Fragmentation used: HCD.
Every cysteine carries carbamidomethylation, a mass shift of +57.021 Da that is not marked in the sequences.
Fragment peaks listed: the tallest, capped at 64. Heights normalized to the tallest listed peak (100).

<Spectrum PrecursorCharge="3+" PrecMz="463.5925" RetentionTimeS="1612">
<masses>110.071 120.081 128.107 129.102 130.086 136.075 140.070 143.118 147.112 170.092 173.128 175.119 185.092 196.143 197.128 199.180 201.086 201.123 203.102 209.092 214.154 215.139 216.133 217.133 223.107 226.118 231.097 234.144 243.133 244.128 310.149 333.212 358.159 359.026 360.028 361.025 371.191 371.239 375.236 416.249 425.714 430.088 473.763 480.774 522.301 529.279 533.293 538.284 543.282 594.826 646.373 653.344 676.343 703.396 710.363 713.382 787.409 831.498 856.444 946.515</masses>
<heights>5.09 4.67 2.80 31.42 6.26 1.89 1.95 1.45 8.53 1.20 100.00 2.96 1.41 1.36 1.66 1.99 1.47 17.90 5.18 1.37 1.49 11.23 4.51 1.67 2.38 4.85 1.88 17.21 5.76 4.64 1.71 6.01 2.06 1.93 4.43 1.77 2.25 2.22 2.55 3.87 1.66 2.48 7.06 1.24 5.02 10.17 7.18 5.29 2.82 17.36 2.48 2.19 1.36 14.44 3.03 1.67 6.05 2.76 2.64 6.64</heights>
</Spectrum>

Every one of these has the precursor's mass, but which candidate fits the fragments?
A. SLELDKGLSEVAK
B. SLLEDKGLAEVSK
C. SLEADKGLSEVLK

The answer is SLLEDKGLAEVSK, option B.

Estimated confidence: confident
Peak annotations:
- 173.128: a2
- 129.102: y1-H2O
- 201.123: b2
- 594.826: y11(2+)
- 234.144: y2
- 703.396: y7
- 215.139: internal-LE-CO
- 529.279: y10-H2O(2+)
- 147.112: y1
- 533.293: y5
- 473.763: y9(2+)
- 946.515: y9
- 130.086: y1-NH3
- 333.212: y3
- 243.133: internal-LE
- 538.284: y10(2+)
- 244.128: internal-DK
- 216.133: y2-H2O
- 416.249: y8(2+)
- 831.498: y8
- 646.373: y6
- 371.191: internal-GLAE
- 358.159: internal-LED
- 201.086: internal-AE